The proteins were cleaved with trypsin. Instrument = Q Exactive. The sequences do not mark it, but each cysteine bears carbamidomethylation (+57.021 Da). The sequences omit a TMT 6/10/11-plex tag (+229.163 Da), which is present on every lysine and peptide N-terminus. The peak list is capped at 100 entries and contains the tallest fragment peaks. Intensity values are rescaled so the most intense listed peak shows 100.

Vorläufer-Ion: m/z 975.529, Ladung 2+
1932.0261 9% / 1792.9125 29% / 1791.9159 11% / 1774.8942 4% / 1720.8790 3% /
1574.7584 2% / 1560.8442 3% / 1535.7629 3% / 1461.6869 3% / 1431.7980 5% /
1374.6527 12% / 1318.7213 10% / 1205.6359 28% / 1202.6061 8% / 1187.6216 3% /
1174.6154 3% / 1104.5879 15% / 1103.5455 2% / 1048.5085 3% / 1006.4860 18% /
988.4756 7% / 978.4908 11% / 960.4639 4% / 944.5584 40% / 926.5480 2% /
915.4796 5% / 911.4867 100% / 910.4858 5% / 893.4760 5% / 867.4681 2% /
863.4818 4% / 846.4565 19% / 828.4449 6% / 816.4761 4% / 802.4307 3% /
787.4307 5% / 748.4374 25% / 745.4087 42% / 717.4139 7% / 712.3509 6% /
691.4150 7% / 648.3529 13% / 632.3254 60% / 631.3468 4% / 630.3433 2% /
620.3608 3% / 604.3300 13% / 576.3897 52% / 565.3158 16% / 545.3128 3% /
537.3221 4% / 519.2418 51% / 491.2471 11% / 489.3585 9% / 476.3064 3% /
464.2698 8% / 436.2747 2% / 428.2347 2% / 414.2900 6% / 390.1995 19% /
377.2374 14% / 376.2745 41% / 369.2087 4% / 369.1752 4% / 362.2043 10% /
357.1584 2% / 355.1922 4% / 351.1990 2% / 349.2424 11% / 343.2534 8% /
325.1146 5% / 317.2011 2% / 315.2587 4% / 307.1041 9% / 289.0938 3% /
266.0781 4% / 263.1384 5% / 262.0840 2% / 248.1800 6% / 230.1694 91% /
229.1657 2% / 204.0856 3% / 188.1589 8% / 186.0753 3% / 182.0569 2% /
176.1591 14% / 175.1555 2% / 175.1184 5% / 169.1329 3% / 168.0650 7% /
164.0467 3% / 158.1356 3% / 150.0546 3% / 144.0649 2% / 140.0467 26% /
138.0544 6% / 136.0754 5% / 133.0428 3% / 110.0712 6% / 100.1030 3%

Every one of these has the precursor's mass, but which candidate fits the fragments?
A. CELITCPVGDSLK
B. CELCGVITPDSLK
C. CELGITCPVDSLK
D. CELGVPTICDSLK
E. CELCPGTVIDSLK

A
The matched b and y ions number 22 for A, 13 for B, 15 for C, 14 for D and 13 for E.

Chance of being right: 0.99
Interpreted peaks:
  230.17 tag ion
  632.33 b3
  576.39 y3
  519.24 b2
  745.41 b4
  376.27 y1
  944.56 y7
  1205.64 y9
  748.44 y5
  846.46 b5
  390.20 b1
  1006.49 b6
  1104.59 y8
  604.33 a3
  1374.65 b10
  491.25 a2
  978.49 a6
  362.20 a1
  1318.72 y10
  489.36 y2
  1202.61 b8
  464.27 y7-NH3²⁺
  988.48 b6-H2O
  717.41 a4
  691.42 y4
  828.44 b5-H2O
  1431.80 y11
  369.18 internal PVGD
  133.04 imm C(cam)
  1461.69 b11
  1560.84 y12
  1187.62 y9-H2O
  1174.62 a8
  926.55 y7-H2O
  1574.76 b12
  1103.55 b7
  357.16 internal CPV
  262.08 internal TC